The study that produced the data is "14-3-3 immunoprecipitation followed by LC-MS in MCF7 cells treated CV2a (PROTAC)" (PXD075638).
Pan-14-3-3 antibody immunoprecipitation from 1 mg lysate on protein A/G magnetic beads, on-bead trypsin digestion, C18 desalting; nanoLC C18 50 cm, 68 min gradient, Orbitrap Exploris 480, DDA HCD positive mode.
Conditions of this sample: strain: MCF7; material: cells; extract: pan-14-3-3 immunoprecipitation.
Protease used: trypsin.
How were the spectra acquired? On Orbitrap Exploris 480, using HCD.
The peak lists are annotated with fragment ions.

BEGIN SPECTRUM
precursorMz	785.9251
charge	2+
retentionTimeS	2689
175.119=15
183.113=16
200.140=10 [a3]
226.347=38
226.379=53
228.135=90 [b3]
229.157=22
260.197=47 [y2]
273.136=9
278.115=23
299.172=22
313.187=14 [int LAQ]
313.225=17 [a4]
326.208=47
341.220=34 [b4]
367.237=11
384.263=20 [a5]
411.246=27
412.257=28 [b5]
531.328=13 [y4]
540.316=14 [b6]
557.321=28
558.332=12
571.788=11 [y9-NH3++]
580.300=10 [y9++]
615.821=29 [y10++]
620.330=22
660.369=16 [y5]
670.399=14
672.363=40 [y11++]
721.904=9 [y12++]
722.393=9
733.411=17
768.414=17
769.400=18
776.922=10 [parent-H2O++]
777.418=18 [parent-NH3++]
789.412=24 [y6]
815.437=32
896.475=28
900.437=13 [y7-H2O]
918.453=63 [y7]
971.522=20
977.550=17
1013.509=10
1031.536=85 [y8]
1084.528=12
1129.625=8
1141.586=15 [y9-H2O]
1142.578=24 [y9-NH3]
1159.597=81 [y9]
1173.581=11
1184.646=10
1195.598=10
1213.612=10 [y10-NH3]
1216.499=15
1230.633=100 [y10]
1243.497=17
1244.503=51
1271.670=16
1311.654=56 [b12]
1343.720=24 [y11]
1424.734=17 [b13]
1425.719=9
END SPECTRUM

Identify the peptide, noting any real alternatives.
AGVLAQLEEERDLK [0.99]

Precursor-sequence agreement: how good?
Against the calculated m/z of 785.9254, the error is -0.4 ppm.

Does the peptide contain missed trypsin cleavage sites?
The count is 1, after R11.